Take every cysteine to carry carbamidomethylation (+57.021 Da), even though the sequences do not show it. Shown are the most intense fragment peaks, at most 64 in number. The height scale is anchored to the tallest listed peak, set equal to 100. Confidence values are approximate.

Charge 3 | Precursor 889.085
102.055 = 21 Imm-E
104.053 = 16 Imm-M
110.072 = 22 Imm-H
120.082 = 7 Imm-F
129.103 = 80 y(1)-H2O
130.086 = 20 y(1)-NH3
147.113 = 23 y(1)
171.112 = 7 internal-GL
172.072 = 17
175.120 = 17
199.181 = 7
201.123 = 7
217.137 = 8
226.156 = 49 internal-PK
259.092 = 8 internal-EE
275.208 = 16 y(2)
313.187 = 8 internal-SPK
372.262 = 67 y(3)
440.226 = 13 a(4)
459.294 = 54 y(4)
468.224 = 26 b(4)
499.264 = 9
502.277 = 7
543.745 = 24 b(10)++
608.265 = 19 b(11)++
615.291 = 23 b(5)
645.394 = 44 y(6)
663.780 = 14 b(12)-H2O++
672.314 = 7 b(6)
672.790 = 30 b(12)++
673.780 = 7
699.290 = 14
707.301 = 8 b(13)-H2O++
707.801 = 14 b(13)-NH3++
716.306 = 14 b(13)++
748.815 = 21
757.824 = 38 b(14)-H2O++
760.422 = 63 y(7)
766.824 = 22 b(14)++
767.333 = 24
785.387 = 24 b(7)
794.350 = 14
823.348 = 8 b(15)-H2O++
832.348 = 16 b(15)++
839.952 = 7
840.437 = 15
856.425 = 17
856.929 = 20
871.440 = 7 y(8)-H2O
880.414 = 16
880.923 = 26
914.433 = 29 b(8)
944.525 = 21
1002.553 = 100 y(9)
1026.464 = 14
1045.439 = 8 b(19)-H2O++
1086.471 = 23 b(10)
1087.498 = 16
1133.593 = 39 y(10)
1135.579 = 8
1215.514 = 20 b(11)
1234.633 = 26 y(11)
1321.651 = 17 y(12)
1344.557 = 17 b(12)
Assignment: SKDHFGLEGDEESTMLEDSVSPKK [0.99]
Modified residues: none
Molecular formula: C112H177N29O44S
Share of listed intensity explained: 78%
Bonds covered: 17 of 23
Measured neutral mass: 2664.233 Da

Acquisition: The specimen is from Homo sapiens. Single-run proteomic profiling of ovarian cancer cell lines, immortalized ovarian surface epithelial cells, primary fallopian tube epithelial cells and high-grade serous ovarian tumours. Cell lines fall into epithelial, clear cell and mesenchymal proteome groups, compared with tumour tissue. The sample: material: cell line; strain: IOSE397. The protease here was trypsin. Fragmentation type: HCD.